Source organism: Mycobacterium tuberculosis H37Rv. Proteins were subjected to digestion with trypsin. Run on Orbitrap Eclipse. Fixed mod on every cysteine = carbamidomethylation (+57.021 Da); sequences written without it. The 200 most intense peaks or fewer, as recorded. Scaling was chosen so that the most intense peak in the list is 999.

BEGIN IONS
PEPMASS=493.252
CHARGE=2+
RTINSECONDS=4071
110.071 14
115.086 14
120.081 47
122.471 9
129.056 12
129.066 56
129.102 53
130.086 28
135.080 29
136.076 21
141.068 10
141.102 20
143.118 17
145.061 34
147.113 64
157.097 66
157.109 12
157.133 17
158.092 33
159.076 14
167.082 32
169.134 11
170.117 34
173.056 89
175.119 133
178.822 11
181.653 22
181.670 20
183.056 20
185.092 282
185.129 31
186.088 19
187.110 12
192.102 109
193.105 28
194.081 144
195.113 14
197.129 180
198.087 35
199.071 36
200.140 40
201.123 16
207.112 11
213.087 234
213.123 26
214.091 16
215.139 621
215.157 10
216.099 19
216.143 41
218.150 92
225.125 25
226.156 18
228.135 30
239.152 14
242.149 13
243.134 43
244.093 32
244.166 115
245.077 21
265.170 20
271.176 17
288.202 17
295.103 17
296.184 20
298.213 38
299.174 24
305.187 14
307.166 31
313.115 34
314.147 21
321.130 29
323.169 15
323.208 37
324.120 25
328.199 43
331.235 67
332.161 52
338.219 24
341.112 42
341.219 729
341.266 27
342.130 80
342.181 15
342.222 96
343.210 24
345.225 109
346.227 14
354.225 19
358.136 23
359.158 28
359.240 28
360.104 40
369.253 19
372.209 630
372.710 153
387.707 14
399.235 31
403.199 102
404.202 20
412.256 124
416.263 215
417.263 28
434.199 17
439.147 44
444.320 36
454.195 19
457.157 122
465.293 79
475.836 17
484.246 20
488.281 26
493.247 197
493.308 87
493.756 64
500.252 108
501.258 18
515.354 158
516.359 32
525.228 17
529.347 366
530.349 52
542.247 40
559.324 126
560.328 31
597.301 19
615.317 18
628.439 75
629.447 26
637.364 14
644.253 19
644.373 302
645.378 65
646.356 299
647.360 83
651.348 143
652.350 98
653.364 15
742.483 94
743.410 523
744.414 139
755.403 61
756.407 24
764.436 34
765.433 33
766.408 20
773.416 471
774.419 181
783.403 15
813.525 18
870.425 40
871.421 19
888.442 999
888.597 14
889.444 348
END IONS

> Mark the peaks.
157.109 → y1-H2O
158.092 → y1-NH3
175.119 → y1
185.092 → a2
213.087 → b2
214.091 → b2 13C
242.149 → internal LAG
271.176 → y2-NH3
288.202 → y2
324.120 → b3-H2O
328.199 → y3-NH3
342.130 → b3
345.225 → y3
346.227 → y3 13C
360.104 → internal DED
399.235 → y4-NH3
416.263 → y4
417.263 → y4 13C
439.147 → b4-H2O
457.157 → b4
484.246 → precursor-H2O 2+
529.347 → y5
530.349 → y5 13C
644.373 → y6
645.378 → y6 13C
755.403 → y7-H2O
756.407 → y7-H2O 13C
773.416 → y7
774.419 → y7 13C
870.425 → y8-H2O
871.421 → y8-H2O 13C
888.442 → y8
889.444 → y8 13C

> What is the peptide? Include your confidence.
  PDEDLAGLR - 0.99

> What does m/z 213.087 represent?
m/z 213.087 is due to b2, that is, the first 2 residues (PD), charge 1+.

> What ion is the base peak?
m/z 888.442 is labelled y8, which refers to the last 8 residues (DEDLAGLR), charge 1+.